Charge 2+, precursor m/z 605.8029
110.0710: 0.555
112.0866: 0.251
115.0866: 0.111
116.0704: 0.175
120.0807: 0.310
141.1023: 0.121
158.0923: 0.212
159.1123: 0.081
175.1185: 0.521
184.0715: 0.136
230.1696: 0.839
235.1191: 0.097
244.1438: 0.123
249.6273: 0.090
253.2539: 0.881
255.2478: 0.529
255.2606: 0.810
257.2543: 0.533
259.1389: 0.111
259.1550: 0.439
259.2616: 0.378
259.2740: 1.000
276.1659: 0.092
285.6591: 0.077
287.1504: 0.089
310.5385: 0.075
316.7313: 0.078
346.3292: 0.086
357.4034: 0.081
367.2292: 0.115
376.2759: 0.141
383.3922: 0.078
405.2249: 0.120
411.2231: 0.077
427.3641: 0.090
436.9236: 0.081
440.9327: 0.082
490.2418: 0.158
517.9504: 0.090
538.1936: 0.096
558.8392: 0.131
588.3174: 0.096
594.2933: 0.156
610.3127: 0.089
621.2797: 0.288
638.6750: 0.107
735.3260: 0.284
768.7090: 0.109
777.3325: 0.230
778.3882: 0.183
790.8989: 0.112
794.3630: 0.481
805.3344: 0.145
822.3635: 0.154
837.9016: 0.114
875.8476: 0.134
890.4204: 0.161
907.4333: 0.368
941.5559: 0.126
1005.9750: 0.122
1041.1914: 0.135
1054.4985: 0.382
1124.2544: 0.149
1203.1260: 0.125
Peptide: RFEGMNSITR
How sure: high, 99%
Precursor error: -1.0 ppm
Share of listed intensity explained: 29%
Bonds covered: 9 of 9
Source protein: Actin-related protein 3 (MGAL_10B075823, A0A8B6HDJ4)
Protein positions: 262-271
Precursor neutral mass: 1209.591 Da
Stretches of unproven order: none
Marked peaks: 175.1185 -> y1 +R | 276.1659 -> y2 +T | 778.3882 -> y7 | 907.4333 -> y8 +E | 1054.4985 -> y9 +F | 490.2418 -> b4 | 621.2797 -> b5 +M | 735.3260 -> b6 +N | 822.3635 -> b7 +S | 158.0923 -> y1-NH3 | 259.1389 -> y2-NH3 | 287.1504 -> b2-NH3 | 805.3344 -> b7-NH3 | 405.2249 -> a3 | 794.3630 -> a7 | 112.0866 -> immonium R-NH3 | 120.0807 -> immonium F

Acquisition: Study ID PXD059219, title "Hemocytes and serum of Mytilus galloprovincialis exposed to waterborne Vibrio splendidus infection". The sample comes from Mytilus galloprovincialis. Peptides were generated by digestion with trypsin. Which instrument? LTQ Orbitrap Elite.